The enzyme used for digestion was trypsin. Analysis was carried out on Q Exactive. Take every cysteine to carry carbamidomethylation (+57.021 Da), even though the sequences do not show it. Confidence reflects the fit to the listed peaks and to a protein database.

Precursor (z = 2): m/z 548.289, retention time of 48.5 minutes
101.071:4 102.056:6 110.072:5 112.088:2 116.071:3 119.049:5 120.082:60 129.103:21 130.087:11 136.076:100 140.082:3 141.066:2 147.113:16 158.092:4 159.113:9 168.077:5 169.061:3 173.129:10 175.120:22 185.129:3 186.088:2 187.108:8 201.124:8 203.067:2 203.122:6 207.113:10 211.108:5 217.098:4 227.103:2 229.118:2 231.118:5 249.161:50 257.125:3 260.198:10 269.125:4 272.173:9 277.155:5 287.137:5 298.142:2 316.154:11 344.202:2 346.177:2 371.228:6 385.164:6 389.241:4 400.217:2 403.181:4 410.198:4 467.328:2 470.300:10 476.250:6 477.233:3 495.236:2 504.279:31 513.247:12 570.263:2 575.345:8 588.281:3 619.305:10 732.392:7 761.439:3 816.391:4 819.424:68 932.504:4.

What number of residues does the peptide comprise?
Its length is 9 residues.

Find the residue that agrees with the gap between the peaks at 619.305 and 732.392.
A difference of 113.087 is observed; it matches leucine or isoleucine (L/I), residue mass 113.084.

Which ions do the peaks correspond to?
102.056: immonium E
112.088: immonium R-NH3
136.076: immonium Y
158.092: y1-NH3
173.129: int(IS-CO)
175.120: y1
201.124: int(IS)
203.067: int(DS)
229.118: int(LD)
249.161: a2
277.155: b2
287.137: y2-NH3
346.177: b3-H2O
400.217: y3-NH3
403.181: int(SLDS)
504.279: y4
619.305: y5
732.392: y6
819.424: y7
932.504: y8

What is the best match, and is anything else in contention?
YISLDSIER
Est. probability: 99%
Not ruled out: none